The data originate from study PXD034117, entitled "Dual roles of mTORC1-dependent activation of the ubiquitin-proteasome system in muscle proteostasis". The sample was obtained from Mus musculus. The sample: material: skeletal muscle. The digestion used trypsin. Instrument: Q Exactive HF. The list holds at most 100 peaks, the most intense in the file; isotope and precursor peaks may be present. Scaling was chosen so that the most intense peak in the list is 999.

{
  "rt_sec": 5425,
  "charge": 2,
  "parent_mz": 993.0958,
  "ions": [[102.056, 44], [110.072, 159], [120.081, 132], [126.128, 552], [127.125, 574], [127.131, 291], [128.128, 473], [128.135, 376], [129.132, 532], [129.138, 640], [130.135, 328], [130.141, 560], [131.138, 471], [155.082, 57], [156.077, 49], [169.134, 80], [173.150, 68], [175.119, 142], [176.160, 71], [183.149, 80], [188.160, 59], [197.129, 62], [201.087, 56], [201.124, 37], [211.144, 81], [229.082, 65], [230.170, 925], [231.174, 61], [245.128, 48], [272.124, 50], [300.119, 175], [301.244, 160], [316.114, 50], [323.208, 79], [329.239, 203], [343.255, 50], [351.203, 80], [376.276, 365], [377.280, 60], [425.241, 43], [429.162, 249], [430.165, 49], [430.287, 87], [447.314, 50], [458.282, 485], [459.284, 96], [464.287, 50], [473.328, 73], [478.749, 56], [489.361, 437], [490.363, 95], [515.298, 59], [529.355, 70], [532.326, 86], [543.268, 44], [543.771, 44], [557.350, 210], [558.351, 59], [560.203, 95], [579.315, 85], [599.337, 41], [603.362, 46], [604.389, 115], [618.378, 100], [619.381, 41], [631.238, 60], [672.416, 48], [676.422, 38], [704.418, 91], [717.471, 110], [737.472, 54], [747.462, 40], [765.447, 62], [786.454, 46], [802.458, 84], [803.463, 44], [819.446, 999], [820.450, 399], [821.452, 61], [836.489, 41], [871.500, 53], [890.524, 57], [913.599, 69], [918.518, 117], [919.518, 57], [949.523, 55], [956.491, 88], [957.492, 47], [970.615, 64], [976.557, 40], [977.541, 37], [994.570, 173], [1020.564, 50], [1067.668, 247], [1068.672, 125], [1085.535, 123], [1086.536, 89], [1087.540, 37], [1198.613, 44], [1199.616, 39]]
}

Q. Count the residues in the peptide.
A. Length: 14 residues.

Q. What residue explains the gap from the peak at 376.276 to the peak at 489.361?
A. The gap amounts to 113.085; the matching residue is leucine or isoleucine (L/I) at residue mass 113.084.

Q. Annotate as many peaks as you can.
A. {"376.276": "y1 +K(+229.16)", "489.361": "y2 +L", "604.389": "y3 +D", "717.471": "y4 +L", "913.599": "y6 +PV", "970.615": "y7 +G", "1067.668": "y8 +P", "329.239": "b1 +(+229.16)-V", "458.282": "b2 +E", "557.350": "b3 +V", "704.418": "b4 +F", "819.446": "b5 +D", "918.518": "b6 +V", "301.244": "a1", "430.287": "a2", "529.355": "a3", "676.422": "a4", "890.524": "a6", "155.082": "internal PG", "169.134": "internal VP-CO", "197.129": "internal VP", "351.203": "internal VPGP", "425.241": "internal PVLD", "464.287": "internal PGPVL", "579.315": "internal PGPVLD", "102.056": "imm. E", "120.081": "imm. F", "230.170": "whole tag", "126.128": "reporter ion", "127.125": "reporter ion", "127.131": "reporter ion", "128.128": "reporter ion", "128.135": "reporter ion", "129.132": "reporter ion", "129.138": "reporter ion", "130.135": "reporter ion", "130.141": "reporter ion", "131.138": "reporter ion", "231.174": "whole tag isotope", "377.280": "y1 isotope", "459.284": "b2 isotope", "490.363": "y2 isotope", "558.351": "b3 isotope", "820.450": "b5 isotope", "821.452": "b5 2nd isotope", "919.518": "b6 isotope", "1068.672": "y8 isotope"}

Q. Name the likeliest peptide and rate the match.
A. (+229.16)-VEVFDVPGPVLDLK(+229.16)
Reliability: high, 99%

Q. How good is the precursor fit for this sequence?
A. From the calculated m/z, 993.0898, an error of +6.0 ppm follows.

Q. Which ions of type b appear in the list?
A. b1, b2, b3, b4, b5 and b6.

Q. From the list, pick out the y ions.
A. y1, y2, y3, y4, y6, y7 and y8.